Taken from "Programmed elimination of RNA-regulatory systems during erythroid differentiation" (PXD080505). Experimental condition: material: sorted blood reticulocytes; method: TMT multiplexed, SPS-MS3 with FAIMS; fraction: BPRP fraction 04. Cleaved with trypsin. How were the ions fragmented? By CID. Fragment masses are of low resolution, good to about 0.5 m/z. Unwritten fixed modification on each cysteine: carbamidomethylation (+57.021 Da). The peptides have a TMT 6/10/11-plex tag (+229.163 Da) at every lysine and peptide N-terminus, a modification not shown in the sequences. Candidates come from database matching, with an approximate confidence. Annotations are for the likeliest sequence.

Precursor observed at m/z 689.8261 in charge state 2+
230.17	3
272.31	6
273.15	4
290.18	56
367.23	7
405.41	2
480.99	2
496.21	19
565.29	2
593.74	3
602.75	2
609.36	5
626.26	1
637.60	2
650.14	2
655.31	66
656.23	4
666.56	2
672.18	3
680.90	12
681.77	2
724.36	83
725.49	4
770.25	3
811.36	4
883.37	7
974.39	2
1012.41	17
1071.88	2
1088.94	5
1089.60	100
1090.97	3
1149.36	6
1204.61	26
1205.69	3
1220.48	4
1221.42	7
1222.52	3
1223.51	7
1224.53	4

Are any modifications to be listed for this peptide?
Nope.

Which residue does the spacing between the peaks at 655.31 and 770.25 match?
The gap amounts to 114.94; the matching residue is aspartate (D) at residue mass 115.03.

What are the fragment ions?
{"290.18": "y2", "367.23": "b1", "496.21": "b2", "602.75": "b8 2+", "609.36": "b3", "655.31": "y5", "656.23": "y5 isotope", "680.90": "precursor-H2O 2+", "724.36": "b4", "725.49": "b4 isotope", "770.25": "y6", "811.36": "b5", "883.37": "y7", "974.39": "b6", "1012.41": "y8", "1089.60": "b7", "1204.61": "b8", "1205.69": "b8 isotope"}

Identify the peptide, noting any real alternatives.
HEIDSYDDR
Confidence: high

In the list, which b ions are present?
b1, b2, b3, b4, b5, b6, b7 and b8.

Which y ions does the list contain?
y2, y5, y6, y7 and y8.

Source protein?
Spectrin alpha chain, erythrocytic 1 (SPTA1, P02549, Homo sapiens), residues 417 to 425; number of other genes with the same peptide: 1.

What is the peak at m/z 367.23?
The peak at m/z 367.23 is assigned to b1, which represents the first residue (H), charge 1+.